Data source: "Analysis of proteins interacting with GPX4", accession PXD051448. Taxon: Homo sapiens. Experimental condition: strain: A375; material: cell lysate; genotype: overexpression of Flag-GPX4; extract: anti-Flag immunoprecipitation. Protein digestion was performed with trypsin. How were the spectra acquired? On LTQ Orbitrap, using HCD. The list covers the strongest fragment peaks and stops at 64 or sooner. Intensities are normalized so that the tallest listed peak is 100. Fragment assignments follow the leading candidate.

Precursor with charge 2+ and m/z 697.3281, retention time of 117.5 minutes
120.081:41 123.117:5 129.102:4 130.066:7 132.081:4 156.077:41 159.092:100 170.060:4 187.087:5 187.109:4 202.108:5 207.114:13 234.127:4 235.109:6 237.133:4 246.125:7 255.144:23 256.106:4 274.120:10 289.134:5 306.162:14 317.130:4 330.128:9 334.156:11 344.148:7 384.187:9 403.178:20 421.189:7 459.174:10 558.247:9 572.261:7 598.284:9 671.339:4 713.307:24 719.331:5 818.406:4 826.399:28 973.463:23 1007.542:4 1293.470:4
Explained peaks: y1 = 156.077, y2 = 255.144, y3 = 384.187, y5 = 598.284, y6 = 713.307, y7 = 826.399, y8 = 973.463, b2 = 235.109, b3 = 421.189, y2-H2O = 237.133, b3-H2O = 403.178, a2 = 207.114, int. SW-CO = 246.125, int. SW-H2O = 256.106, int. SW = 274.120, int. WF-CO = 306.162, int. DDV = 330.128, int. WF = 334.156, int. IDD = 344.148, int. DDVE = 459.174, imm F = 120.081, imm W = 159.092
ID: FSWFIDDVEVH, very strong
Modifications: none; Elemental formula: C67H88N14O19; Monoisotopic mass: 1392.6350 Da; Bonds covered: 8 of 10; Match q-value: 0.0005; Neutral mass: 1392.642 Da